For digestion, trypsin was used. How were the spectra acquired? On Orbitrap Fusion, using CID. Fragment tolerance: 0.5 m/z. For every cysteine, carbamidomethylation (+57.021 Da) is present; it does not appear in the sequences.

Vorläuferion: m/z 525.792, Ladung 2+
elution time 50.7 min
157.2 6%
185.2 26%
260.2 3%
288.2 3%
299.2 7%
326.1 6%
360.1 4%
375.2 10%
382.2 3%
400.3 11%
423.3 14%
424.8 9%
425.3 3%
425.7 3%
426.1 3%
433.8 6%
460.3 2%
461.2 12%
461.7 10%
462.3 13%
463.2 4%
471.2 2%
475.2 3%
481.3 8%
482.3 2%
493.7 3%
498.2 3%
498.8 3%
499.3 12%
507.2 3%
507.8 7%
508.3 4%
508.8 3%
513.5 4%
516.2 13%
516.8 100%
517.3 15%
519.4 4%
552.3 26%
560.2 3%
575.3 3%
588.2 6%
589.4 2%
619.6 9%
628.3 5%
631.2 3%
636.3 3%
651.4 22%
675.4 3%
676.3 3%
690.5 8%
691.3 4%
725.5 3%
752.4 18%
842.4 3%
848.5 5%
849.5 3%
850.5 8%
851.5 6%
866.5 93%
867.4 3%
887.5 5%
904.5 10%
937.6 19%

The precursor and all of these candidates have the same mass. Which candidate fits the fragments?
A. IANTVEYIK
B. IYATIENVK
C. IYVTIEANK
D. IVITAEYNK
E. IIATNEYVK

Best fit: A
Ion matches (b and y): 15 for A, 4 for B, 4 for C, 5 for D and 3 for E.

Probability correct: 99%
Interpreted peaks: 516.8 [p-H2O^2], 866.5 [y7], 552.3 [y4], 185.2 [b2], 651.4 [y5], 937.6 [y8], 752.4 [y6], 423.3 [y3], 499.3 [b5], 400.3 [b4], 904.5 [b8], 424.8 [y7-H2O^2], 481.3 [b5-H2O], 299.2 [b3], 157.2 [a2], 848.5 [y7-H2O], 628.3 [b6], 887.5 [b8-NH3], 382.2 [b4-H2O], 867.4 [y7 M+1], 260.2 [y2]